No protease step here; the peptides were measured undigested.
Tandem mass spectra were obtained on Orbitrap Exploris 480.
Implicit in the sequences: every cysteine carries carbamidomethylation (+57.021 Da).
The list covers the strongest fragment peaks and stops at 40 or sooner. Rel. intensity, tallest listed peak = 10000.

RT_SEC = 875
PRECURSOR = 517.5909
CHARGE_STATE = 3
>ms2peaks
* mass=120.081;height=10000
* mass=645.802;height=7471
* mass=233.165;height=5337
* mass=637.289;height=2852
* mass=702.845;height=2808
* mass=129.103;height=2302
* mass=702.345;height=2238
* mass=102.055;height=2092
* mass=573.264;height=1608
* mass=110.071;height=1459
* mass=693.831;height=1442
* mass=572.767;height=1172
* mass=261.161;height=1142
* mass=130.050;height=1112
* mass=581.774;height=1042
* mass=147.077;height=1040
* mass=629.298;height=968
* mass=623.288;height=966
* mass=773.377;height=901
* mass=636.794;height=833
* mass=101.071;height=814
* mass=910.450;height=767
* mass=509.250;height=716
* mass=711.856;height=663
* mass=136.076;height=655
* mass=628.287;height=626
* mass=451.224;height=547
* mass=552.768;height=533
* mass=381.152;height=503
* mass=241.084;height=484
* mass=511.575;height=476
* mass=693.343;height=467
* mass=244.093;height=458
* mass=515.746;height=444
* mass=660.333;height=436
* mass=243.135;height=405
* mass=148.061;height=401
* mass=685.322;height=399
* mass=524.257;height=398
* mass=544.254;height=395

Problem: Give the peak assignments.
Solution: 147.08 y1+ +Q, 773.38 y6+, 910.45 y7+ +H, 524.26 y8++ +H, 552.77 y9++ +G, 645.80 y11++ +GE, 702.35 y12++ +L, 261.16 b2+ +FL, 702.85 b12++, 130.05 y1-NH3+, 244.09 y2-NH3+, 515.75 y8-NH3++, 544.25 y9-NH3++, 636.79 y11-H2O++, 637.29 y11-NH3++, 693.34 y12-H2O++, 623.29 b6-H2O+, 693.83 b12-H2O++, 233.17 a2+, 511.58 p-H2O+++, 381.15 internal GEGH, 101.07 imm(Q), 102.06 imm(E), 110.07 imm(H), 120.08 imm(F)

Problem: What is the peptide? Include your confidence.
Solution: FLGEGHHRVQENQ [99%]

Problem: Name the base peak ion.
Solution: Identity of m/z 120.081: imm(F) - the immonium ion of phenylalanine.

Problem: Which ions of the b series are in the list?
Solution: b2 and b12.

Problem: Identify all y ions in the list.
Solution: y1, y6, y7, y8, y9, y11 and y12.

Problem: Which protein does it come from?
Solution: Secretogranin-1 (CHGB, P05060), residues 440 to 452.